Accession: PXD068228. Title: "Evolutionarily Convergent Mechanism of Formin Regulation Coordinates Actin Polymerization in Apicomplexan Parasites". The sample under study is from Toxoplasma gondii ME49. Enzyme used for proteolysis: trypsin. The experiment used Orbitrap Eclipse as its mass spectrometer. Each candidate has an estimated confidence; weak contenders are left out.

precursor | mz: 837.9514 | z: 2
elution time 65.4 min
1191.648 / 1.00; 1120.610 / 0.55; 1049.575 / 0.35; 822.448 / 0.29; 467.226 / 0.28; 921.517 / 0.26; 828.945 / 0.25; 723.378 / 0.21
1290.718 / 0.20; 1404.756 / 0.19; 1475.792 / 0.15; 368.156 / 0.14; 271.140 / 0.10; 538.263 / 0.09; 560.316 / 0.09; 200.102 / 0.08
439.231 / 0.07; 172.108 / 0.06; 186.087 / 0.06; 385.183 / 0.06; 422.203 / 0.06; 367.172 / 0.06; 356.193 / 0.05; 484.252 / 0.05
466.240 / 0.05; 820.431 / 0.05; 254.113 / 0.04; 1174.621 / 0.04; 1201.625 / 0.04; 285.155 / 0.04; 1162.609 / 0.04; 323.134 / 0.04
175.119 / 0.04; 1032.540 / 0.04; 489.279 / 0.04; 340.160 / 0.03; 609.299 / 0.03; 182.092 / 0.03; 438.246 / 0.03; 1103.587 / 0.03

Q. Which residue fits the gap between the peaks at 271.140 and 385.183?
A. Peak-to-peak difference 114.043; matches asparagine (N), residue mass 114.043.

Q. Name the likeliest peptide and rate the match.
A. QAANVAAQVVYANSLR 99%

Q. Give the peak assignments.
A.
1191.648  y(11)
1120.610  y(10)
1049.575  y(9)
822.448  y(7)
467.226  b(5)-NH3
921.517  y(8)
828.945  precursor-H2O^2+
723.378  y(6)
1290.718  y(12)
1404.756  y(13)
1475.792  y(14)
368.156  b(4)-NH3
271.140  b(3)
538.263  b(6)-NH3
560.316  y(5)
200.102  b(2)
172.108  a(2)
186.087  AN internal
385.183  b(4)
367.172  b(4)-H2O
356.193  AANV internal
484.252  b(5)
466.240  b(5)-H2O
254.113  b(3)-NH3
1174.621  y(11)-NH3
285.155  ANV internal
175.119  y(1)
1032.540  y(9)-NH3
489.279  y(4)
609.299  b(7)-NH3
182.092  b(2)-H2O
1103.587  y(10)-NH3

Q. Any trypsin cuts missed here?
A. No site was missed.

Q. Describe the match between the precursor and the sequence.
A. Computed m/z 837.9497, giving +2.0 ppm error.